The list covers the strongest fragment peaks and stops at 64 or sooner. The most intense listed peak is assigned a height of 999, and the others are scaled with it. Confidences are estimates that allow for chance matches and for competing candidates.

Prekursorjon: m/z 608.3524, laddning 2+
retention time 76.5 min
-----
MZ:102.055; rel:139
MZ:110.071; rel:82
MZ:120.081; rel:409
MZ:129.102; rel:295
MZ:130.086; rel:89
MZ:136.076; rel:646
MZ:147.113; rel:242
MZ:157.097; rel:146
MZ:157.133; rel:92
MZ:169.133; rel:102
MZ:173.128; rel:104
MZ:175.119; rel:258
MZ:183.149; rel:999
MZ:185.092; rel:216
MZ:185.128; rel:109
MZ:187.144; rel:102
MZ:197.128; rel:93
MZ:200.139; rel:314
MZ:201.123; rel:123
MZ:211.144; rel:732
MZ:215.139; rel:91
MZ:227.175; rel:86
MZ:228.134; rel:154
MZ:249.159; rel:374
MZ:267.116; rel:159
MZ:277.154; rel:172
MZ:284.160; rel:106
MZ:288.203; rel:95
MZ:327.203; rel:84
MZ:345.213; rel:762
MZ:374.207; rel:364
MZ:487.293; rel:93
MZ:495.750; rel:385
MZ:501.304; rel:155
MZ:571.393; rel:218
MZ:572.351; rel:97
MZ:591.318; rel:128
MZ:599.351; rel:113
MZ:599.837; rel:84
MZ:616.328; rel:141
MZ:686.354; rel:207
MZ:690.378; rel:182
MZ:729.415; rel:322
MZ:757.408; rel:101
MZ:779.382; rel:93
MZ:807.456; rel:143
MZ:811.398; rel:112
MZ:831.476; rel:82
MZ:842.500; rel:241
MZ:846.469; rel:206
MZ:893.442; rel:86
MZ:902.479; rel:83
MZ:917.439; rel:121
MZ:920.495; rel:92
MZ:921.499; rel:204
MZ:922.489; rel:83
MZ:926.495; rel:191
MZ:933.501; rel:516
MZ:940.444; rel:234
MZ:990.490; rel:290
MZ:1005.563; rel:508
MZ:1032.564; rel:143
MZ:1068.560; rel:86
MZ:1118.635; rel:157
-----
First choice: PLYIIDGVPTK
Confidence in the match: near certain, 99%
Formula: C58H94N12O16; Calculated monoisotopic mass: 1214.6911 Da; Backbone bonds with an ion: 7 of 10; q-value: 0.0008; Observed mass: 1214.690 Da; Order not shown by the fragments: P1-L2, G7-V8, P9-T10
Fragment matches: {"129.10": "y(1)-H2O", "130.09": "y(1)-NH3", "136.08": "Y immonium", "147.11": "y(1)", "157.10": "internal GV", "169.13": "internal VP-CO", "183.15": "a(2)", "197.13": "internal VP", "211.14": "b(2)", "227.18": "internal II", "249.16": "internal LY-CO", "277.15": "internal LY", "327.20": "y(3)-H2O", "345.21": "y(3)", "374.21": "b(3)", "487.29": "b(4)", "501.30": "y(5)", "599.35": "prec-H2O^2", "599.84": "prec-NH3^2", "616.33": "y(6)", "729.42": "y(7)", "842.50": "y(8)", "1005.56": "y(9)"}

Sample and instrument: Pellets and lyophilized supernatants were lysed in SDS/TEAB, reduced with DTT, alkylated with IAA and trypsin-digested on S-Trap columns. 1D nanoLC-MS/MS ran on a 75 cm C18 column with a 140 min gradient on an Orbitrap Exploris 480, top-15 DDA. Enzymatic digestion was performed using trypsin. Mass spectrometer Orbitrap Exploris 480, fragmentation HCD.